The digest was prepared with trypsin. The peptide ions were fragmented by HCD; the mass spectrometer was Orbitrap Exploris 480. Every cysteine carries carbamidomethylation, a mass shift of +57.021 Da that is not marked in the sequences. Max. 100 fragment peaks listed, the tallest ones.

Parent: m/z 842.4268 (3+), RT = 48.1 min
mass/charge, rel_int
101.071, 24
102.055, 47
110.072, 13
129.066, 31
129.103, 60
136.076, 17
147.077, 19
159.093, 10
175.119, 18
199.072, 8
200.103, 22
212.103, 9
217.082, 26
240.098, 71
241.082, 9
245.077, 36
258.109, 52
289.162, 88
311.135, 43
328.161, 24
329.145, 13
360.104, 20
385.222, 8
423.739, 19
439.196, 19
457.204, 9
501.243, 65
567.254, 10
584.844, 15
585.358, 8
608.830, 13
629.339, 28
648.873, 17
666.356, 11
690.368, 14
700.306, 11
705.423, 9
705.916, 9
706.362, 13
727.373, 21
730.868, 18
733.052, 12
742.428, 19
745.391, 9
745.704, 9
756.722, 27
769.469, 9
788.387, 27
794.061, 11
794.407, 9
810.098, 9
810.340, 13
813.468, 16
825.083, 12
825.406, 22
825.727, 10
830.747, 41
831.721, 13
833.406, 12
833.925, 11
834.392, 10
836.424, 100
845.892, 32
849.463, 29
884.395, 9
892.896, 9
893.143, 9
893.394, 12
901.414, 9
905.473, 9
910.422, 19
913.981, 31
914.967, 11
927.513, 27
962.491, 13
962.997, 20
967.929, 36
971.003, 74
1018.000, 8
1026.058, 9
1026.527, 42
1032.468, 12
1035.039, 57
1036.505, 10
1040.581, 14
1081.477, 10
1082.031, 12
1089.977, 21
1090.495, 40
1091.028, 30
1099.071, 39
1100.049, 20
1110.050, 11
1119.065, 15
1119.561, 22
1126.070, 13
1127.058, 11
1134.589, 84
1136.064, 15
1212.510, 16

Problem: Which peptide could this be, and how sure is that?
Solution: {"EQAQQNECQIQKLNALKPDNR": "99%"}

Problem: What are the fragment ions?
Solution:
y1	175.119
y2	289.162
y4	501.243
y5	629.339
y6	742.428
y7	813.468
y8	927.513
y9	1040.581
y10++	584.844
y11++	648.873
y12++	705.423
y14++	849.463
y15++	913.981
y16++	971.003
y17++	1035.039
y18++	1099.071
y19++	1134.589
y19+++	756.722
b2	258.109
b3	329.145
b4	457.204
b19++	1119.065
y15-NH3++	905.473
y16-NH3++	962.491
y17-NH3++	1026.527
y19-NH3++	1126.070
b2-H2O	240.098
b2-NH3	241.082
b3-H2O	311.135
b4-H2O	439.196
b5-H2O	567.254
b7-H2O	810.340
b10-NH3	1212.510
b19-H2O++	1110.050
a1	102.055
parent-H2O+++	836.424
int. QA	200.103
int. QAQ	328.161
imm Q	101.071
y16-NH3++ isotope	962.997
b19++ isotope	1119.561